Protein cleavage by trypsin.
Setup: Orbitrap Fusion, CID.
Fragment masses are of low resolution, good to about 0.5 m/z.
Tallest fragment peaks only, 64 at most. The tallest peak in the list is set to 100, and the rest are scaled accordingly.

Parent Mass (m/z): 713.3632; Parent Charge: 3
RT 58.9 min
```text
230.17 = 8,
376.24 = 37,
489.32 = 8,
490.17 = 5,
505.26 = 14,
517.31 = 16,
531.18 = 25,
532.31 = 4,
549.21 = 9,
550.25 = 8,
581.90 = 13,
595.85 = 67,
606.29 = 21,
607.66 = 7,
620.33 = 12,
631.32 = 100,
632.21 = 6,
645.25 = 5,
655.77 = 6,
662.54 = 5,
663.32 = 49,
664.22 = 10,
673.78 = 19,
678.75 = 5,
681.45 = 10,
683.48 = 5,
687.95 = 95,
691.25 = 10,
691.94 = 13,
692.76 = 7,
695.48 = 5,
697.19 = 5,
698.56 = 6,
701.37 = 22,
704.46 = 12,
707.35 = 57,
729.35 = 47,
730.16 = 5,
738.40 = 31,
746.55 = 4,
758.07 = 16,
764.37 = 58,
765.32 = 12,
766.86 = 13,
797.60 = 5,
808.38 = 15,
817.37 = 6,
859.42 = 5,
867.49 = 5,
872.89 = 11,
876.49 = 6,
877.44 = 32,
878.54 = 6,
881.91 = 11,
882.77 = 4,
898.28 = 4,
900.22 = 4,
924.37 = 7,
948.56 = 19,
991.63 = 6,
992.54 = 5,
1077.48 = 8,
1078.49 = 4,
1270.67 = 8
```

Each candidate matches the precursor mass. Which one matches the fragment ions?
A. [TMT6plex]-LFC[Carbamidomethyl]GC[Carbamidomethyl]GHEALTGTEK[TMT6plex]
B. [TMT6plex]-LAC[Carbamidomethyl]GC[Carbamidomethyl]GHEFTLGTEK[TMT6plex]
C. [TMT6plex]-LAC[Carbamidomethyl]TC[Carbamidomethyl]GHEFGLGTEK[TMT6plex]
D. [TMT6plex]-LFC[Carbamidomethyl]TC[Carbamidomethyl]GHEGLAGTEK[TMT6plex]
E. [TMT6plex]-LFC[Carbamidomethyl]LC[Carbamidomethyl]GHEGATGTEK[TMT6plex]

Answer: A, [TMT6plex]-LFC[Carbamidomethyl]GC[Carbamidomethyl]GHEALTGTEK[TMT6plex]. Match counts for b and y ions: 22 for A, 12 for B, 10 for C, 11 for D and 12 for E.

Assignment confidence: 99%
Ion assignments: y1 +K[TMT6plex] at 376.24 | y2 +E at 505.26 | y3 +T at 606.29 | y4 +G at 663.32 | y5 +T at 764.37 | y6 +L at 877.44 | y7 +A at 948.56 | y8 +E at 1077.48 | y14²⁺ at 898.28 | b4 at 707.35 | b5 +C[Carbamidomethyl] at 867.49 | b6 +G at 924.37 | b7²⁺ +H at 531.18 | b8²⁺ +E at 595.85 | b9²⁺ +A at 631.32 | b10²⁺ +L at 687.95 | b11²⁺ +T at 738.40 | b12²⁺ +G at 766.86 | b13²⁺ +T at 817.37 | b14²⁺ +E at 881.91 | y4-H2O at 645.25 | y6-H2O at 859.42 | b10-H2O²⁺ at 678.75 | b11-H2O²⁺ at 729.35 | b12-H2O²⁺ at 758.07 | b13-H2O²⁺ at 808.38 | b14-H2O²⁺ at 872.89 | y4+i at 664.22 | y5+i at 765.32 | y6+i at 878.54 | y8+i at 1078.49